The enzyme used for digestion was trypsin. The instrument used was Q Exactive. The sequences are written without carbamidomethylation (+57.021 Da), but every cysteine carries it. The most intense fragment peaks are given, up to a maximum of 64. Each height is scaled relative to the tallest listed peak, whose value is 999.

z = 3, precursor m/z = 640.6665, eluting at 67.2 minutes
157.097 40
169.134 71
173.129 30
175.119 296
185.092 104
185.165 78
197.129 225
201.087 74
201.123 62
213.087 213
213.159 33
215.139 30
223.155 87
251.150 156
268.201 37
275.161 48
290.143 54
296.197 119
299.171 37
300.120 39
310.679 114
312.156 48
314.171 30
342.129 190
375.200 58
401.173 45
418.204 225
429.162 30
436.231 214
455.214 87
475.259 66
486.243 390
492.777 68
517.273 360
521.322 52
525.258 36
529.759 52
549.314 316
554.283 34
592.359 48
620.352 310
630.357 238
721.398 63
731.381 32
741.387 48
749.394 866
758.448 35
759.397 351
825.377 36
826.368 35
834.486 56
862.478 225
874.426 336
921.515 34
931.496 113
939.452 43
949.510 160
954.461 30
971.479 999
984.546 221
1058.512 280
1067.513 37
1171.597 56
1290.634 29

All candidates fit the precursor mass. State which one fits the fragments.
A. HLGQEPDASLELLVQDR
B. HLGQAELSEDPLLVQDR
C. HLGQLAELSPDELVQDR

C: HLGQLAELSPDELVQDR. Matched b and y ions stand at 8 for A, 11 for B and 24 for C.

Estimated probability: 0.99
Peak assignments: internal-SP-CO = 157.097, internal-LS-CO = 173.129, y1 = 175.119, internal-SP = 185.092, internal-LV-CO = 185.165, internal-AE = 201.087, internal-LS = 201.123, internal-PD = 213.087, internal-LV = 213.159, a2 = 223.155, b2 = 251.150, b5++ = 275.161, y2 = 290.143, internal-LGQ = 299.171, internal-SPD = 300.120, b6++ = 310.679, internal-LAE = 314.171, internal-PDE = 342.129, b7++ = 375.200, y3 = 418.204, internal-SPDE = 429.162, b4 = 436.231, internal-PDEL = 455.214, b9++ = 475.259, y8++ = 486.243, y4 = 517.273, a5 = 521.322, y9++ = 529.759, b5 = 549.314, internal-PDELV = 554.283, a6 = 592.359, b6 = 620.352, y5 = 630.357, a7 = 721.398, b7-H2O = 731.381, y6-H2O = 741.387, b7 = 749.394, y6 = 759.397, a8 = 834.486, b8 = 862.478, y7 = 874.426, a9 = 921.515, b9-H2O = 931.496, b9 = 949.510, y8-NH3 = 954.461, y8 = 971.479, y9 = 1058.512, y10 = 1171.597, b12 = 1290.634